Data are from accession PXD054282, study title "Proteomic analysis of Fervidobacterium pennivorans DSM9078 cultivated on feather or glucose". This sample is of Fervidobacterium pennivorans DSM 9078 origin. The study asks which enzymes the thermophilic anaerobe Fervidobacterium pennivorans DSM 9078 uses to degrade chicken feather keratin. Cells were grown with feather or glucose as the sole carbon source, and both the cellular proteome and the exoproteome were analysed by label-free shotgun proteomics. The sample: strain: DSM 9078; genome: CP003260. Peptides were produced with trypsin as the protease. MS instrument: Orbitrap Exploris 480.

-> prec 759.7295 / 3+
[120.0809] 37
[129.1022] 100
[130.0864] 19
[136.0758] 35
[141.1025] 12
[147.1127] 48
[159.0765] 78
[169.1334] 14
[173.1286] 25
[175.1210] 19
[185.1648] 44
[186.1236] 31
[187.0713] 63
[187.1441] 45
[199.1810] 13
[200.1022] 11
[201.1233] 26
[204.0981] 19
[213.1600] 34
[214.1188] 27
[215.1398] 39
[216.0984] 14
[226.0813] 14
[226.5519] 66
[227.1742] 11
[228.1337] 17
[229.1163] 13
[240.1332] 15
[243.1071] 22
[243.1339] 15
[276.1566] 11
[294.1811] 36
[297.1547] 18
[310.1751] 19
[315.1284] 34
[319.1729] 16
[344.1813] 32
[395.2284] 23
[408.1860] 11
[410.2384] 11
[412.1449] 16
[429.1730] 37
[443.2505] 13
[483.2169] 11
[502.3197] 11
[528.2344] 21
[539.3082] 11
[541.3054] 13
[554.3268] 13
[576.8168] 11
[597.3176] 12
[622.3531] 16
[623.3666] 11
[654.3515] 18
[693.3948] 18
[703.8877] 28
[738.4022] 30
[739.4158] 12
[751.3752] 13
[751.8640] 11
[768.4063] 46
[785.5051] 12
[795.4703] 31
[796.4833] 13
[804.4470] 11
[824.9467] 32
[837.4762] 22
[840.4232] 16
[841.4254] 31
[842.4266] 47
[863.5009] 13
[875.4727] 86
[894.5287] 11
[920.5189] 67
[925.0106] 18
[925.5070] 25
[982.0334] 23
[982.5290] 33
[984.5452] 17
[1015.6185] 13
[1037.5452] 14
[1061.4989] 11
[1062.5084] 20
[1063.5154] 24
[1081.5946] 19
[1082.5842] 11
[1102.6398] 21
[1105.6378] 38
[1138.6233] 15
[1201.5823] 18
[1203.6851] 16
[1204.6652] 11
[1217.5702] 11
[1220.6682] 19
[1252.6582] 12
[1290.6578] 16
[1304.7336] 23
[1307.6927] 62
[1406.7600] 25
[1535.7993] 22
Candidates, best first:
  DAQNVTIEVSDGKGGIANLTFK (99%)
Mods: none | Error: +0.8 ppm | Share of listed intensity explained: 59% | Backbone bonds with an ion: 17 of 21 | Source protein: Uncharacterized protein (Ferpe_1343, H9UD27) | Location: 277-298 | Species: Fervidobacterium pennivorans | Neutral mass: 2276.167 Da | Termini: one end was not made by the enzyme | Order taken from the database: D1-A2, G12-K13, G15-I16, N18-L19
Annotated peaks: 129.1022 = y1-H2O | 875.4727 = y17²⁺ | 159.0765 = a2 | 920.5189 = y9 | 187.0713 = b2 | 1307.6927 = y13 | 147.1127 = y1 | 768.4063 = y15²⁺ | 187.1441 = int. TI-CO | 215.1398 = int. TI | 1105.6378 = y11 | 429.1730 = b4 | 120.0809 = F immonium | 294.1811 = y2 | 315.1284 = b3 | 982.5290 = y19²⁺ M+1 | 824.9467 = y16²⁺ | 344.1813 = int. TIE | 186.1236 = int. GK | 703.8877 = y14²⁺ | 214.1188 = int. NV | 201.1233 = int. VT | 173.1286 = int. VT-CO | 925.5070 = y18²⁺ M+1 | 1406.7600 = y14 | 395.2284 = y3 | 982.0334 = y19²⁺ | 243.1071 = int. QN | 1535.7993 = y15 | 528.2344 = b5 | 130.0864 = y1-NH3 | 1220.6682 = y12 | 693.3948 = y6 | 925.0106 = y18²⁺ | 654.3515 = y13²⁺ | 228.1337 = int. NL | 622.3531 = y5 | 1290.6578 = y13-NH3 | 412.1449 = b4-NH3 | 243.1339 = int. IE | 1037.5452 = y20-NH3²⁺ | 863.5009 = y8 | 229.1163 = int. EV | 443.2505 = int. VTIE | 200.1022 = int. AQ